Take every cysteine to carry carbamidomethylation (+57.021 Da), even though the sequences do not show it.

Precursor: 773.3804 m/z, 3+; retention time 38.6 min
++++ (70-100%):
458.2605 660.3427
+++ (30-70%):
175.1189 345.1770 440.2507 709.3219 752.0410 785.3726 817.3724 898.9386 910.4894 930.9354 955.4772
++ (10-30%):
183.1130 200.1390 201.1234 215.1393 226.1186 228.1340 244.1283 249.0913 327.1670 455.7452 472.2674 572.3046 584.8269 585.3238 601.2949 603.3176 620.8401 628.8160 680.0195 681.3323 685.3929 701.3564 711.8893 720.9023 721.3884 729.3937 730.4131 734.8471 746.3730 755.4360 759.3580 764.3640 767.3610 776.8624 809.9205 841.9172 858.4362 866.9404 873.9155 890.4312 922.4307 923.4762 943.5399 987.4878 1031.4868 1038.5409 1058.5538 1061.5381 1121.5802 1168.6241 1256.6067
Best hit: TDKINITM[+15.9949]EAM[+15.9949]QHLGNNTVR
Certainty: 99%
Formula: C94H160N30O34S2
Theoretical neutral mass: 2317.1155 Da
Error: +1.7 ppm
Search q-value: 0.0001
Neutral mass: 2317.119 Da
Ion assignments:
175.12 y1
183.11 int TV-H2O
200.14 int IN-CO
201.12 int TV
215.14 int IT
228.13 int IN
244.13 int DK
249.09 int TM[+15.9949]
327.17 b3-H2O
345.18 b3
440.25 b4-H2O
455.75 y8(2+)
458.26 b4
572.30 b5
603.32 y5
628.82 y11(2+)
660.34 y6
685.39 b6
701.36 y18(3+)
752.04 prec-CH4SO(3+)
785.37 y14-CH4SO(2+)
817.37 y14(2+)
841.92 y15-CH4SO(2+)
873.92 y15(2+)
898.94 y16-CH4SO(2+)
910.49 y8
922.43 y16-NH3(2+)
930.94 y16(2+)
955.48 y17-CH4SO(2+)
987.49 y17(2+)
1038.54 y9
1121.58 y10-CH4SO
1256.61 y11

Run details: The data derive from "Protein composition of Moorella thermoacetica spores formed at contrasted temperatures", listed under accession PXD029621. Biological source: Moorella thermoacetica ATCC 39073. Sample details: strain: ATCC 39073; material: spores; treatment: sporulation at 55 °C; medium: meat liver agar; extract: total spore protein extract. Proteins were digested with trypsin. The spectra come from Exactive Plus, and fragmentation was by HCD.